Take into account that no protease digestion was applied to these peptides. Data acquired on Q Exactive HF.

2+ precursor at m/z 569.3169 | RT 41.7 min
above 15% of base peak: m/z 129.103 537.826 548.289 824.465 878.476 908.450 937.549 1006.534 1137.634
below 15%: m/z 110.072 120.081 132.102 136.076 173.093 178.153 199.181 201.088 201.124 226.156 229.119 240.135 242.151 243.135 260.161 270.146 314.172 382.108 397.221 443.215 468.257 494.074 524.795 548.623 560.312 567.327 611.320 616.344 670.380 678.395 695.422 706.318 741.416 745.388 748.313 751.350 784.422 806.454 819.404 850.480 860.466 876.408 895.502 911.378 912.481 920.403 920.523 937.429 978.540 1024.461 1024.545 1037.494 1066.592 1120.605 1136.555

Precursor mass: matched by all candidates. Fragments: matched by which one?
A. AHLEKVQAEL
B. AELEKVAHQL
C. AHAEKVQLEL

Answer: B (AELEKVAHQL). Matched b and y ions by option: 5 for A, 16 for B and 3 for C.

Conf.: very high, 99%
Ions assigned: 110.072 = immonium H; 132.102 = y1; 173.093 = a2; 201.088 = b2; 242.151 = y2-H2O; 243.135 = y2-NH3; 260.161 = y2; 314.172 = b3; 397.221 = y3; 443.215 = b4; 468.257 = y4; 524.795 = y9-H2O²⁺; 560.312 = precursor-H2O²⁺; 567.327 = y5; 670.380 = b6; 678.395 = y6-NH3; 695.422 = y6; 741.416 = b7; 806.454 = y7-H2O; 824.465 = y7; 850.480 = a8; 860.466 = b8-H2O; 878.476 = b8; 920.523 = y8-NH3; 937.549 = y8; 978.540 = a9; 1006.534 = b9; 1066.592 = y9; 1137.634 = precursor